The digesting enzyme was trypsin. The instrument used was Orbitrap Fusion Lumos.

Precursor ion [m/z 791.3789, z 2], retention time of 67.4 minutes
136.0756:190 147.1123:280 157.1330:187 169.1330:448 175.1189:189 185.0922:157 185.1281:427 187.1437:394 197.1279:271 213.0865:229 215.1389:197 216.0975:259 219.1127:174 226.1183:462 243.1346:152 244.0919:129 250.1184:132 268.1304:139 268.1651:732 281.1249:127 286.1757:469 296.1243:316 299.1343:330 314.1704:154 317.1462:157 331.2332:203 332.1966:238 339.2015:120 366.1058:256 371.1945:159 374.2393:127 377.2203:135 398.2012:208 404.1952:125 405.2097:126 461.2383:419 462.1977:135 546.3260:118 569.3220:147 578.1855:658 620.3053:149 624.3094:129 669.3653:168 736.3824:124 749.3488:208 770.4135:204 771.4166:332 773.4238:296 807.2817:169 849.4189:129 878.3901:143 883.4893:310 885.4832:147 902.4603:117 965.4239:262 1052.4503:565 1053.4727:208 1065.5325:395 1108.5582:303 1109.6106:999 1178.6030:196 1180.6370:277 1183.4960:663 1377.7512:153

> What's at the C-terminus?
The residue is lysine (K).

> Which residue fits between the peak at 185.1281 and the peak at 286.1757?
The spacing comes out at 101.0476. That corresponds to threonine (T), residue mass 101.0477.

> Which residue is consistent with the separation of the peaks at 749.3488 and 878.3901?
The two peaks differ by 129.0413; this matches glutamate (E), residue mass 129.0426.

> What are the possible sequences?
LATIMSSEENEMVK
Confidence: secure

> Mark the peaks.
  147.11 y1+
  377.22 y3+
  620.31 y5+
  749.35 y6+
  878.39 y7+
  965.42 y8+
  1052.45 y9+
  1183.50 y10+
  185.13 b2+
  286.18 b3+
  268.17 b3-H2O+
  157.13 a2+

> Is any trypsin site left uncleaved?
No missed cleavages.

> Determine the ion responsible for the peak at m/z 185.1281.
Peak at m/z 185.1281, assigned b2+: the first 2 residues (LA), charge 1+.

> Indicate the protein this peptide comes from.
C-type lectin domain-containing protein (g.38427, A0A1B6FWC8, Cuerna arida), residues 11 to 24; it is shared, with other genes numbering 1.